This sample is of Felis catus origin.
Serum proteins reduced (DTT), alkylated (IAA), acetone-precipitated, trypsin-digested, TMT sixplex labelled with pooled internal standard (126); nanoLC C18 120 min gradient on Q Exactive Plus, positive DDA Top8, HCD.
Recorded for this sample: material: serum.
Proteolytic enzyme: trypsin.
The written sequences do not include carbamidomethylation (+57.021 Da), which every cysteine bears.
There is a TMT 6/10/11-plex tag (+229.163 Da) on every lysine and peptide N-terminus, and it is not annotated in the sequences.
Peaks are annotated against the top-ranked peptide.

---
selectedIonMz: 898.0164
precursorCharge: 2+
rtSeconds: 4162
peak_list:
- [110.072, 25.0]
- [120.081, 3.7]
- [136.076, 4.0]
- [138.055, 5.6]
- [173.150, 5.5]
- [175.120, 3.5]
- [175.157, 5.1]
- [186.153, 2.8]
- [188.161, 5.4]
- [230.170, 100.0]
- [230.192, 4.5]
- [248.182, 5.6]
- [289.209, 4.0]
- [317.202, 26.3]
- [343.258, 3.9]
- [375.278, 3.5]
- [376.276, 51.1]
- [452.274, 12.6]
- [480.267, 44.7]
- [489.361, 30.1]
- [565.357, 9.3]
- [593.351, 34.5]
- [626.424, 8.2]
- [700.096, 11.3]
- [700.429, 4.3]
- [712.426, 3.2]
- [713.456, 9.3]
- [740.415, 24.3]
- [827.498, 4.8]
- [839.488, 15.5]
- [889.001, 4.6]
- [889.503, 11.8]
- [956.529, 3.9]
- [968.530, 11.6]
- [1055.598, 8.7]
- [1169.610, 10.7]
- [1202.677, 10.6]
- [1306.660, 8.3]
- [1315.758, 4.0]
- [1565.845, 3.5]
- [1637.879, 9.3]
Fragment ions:
- whole tag, 230.170
- y1+, 376.276
- b2+, 480.267
- b3+, 593.351
- y2+, 489.361
- b1+, 317.202
- imm H, 110.072
- b4+, 740.415
- b5+, 839.488
- a2+, 452.274
- prec-NH3++, 889.503
- b6+, 968.530
- b8+, 1169.610
- y8+, 1202.677
- y4+, 713.456
- a3+, 565.357
- y7+, 1055.598
- b9+, 1306.660
- y3+, 626.424
- y5+, 827.498
- prec-H2O++, 889.001
- a1+, 289.209
- y9+, 1315.758
- imm Y, 136.076
- y6+, 956.529
- imm F, 120.081
- a4+, 712.426
Hits:
1. SYIFVENSHIK (very high, 99%)
Calculated monoisotopic mass: 1794.0082 Da; Matched intensity: 87%; Protein's organism: Felis catus; Observed mass: 1794.018 Da